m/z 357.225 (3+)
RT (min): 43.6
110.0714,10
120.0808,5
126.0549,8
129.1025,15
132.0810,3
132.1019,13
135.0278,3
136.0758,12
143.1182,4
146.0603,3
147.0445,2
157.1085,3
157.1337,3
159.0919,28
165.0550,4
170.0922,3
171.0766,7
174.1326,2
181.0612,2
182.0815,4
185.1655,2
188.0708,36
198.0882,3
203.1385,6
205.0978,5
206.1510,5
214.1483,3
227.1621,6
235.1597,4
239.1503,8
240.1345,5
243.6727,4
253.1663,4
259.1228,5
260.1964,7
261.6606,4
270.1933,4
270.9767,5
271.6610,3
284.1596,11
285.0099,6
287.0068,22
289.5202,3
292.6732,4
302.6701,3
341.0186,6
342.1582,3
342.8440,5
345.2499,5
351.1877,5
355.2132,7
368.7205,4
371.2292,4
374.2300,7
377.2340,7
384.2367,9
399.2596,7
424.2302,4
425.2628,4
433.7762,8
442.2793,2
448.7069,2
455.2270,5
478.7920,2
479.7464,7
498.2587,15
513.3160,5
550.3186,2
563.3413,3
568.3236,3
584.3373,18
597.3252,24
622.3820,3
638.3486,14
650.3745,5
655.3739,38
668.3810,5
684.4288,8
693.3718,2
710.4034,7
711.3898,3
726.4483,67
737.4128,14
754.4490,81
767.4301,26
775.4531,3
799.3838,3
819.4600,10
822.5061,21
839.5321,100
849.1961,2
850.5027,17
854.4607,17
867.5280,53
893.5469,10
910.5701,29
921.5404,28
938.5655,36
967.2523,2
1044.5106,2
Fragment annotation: 839.5321 a7 | 754.4490 b6 | 726.4483 a6 | 867.5280 b7 | 655.3739 b5 | 938.5655 b8 | 910.5701 a8 | 921.5404 b8-NH3 | 584.3373 b4 | 850.5027 b7-NH3 | 737.4128 b6-NH3 | 638.3486 b5-NH3 | 132.1019 y1 | 284.1596 b4-NH3++ | 203.1385 y2 | 368.7205 b6-H2O++ | 235.1597 b3++ | 292.6732 b4++ | 425.2628 b7-H2O++ | 157.1085 b2++
Call: RRRDAVIAL, 0.99
Mods: none
Theoretical neutral mass: 1068.6516 Da
Backbone bonds with an ion: 7 of 8
Source protein: Phosphatidylinositol 4-kinase alpha (PI4KA, P42356)
Protein positions: 73-81
Measured neutral mass: 1068.653 Da
Residues the ladder does not order: none
Apparently also in the isolation window: QSSGLVRHW [z=3] - 205.0978 y1 | 342.1582 y2 | 498.2587 y3 | 597.3252 y4 | 767.4301 y6 | 854.4607 y7

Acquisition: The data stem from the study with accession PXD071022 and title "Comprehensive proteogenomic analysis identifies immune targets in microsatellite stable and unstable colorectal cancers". The analysed material came from Homo sapiens. Recorded for this sample: material: primary tumor tissue (colon); clinical group: colorectal adenocarcinoma; extract: HLA class I peptides (W6/32 immunoprecipitation). The workflow contained no protease digestion step. Mass spectrometer: Orbitrap Ascend.